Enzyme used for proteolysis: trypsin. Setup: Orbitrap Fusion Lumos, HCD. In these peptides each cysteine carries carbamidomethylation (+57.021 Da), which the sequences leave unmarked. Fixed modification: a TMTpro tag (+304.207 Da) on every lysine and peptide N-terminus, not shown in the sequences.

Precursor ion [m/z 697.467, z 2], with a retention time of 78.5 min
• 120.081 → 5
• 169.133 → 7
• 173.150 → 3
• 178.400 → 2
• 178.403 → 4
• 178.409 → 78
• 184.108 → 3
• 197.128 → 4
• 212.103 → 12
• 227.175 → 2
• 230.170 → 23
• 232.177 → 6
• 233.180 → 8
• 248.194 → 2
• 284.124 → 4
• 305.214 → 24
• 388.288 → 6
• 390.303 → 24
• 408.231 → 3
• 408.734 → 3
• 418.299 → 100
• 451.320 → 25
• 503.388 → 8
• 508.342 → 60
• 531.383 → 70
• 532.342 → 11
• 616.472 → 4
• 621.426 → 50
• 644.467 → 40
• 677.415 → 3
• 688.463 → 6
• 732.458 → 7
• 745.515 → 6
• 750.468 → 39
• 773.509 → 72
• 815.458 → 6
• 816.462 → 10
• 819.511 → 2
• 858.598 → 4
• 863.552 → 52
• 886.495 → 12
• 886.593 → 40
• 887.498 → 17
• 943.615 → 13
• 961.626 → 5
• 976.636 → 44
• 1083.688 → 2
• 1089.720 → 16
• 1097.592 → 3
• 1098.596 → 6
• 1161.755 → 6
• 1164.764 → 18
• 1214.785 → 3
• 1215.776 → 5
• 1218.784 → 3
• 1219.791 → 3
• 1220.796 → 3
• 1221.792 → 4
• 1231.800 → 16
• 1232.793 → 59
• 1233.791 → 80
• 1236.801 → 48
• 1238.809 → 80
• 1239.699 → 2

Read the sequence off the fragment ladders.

A precursor at m/z 697.467 with charge 2+ means a neutral mass of 1392.919 Da.

Take water plus a proton (19.018) as the start and read the y series from the C-terminus:
y1 451.320: +432.302 = K(+304.21)
y2 508.342: +57.022 = G
y3 621.426: +113.084 = L/I
y4 750.468: +129.042 = E
y5 863.552: +113.084 = L/I
y6 976.636: +113.084 = L/I
MH+ minus the last y ion: 417.29 = L/I with the terminal +304.21

b series, N-terminal residue first, counted from a proton (1.007):
b1 418.299: +417.292 = L/I with the terminal +304.21
b2 531.383: +113.084 = L/I
b3 644.467: +113.084 = L/I
b4 773.509: +129.042 = E
b5 886.593: +113.084 = L/I
b6 943.615: +57.022 = G
Step from the final b ion to the whole peptide (MH+ - H2O): 432.30 = K(+304.21)

Matched to LILELGK, 1392.920 Da calc. The mass differences alone cannot distinguish L from I.

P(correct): 0.99
Explained peaks:
227.175 → internal IL
305.214 → whole tag
390.303 → a1
418.299 → b1
451.320 → y1
503.388 → a2
508.342 → y2
531.383 → b2
616.472 → a3
621.426 → y3
644.467 → b3
688.463 → prec-H2O++
732.458 → y4-H2O
745.515 → a4
750.468 → y4
773.509 → b4
858.598 → a5
863.552 → y5
886.593 → b5
943.615 → b6
976.636 → y6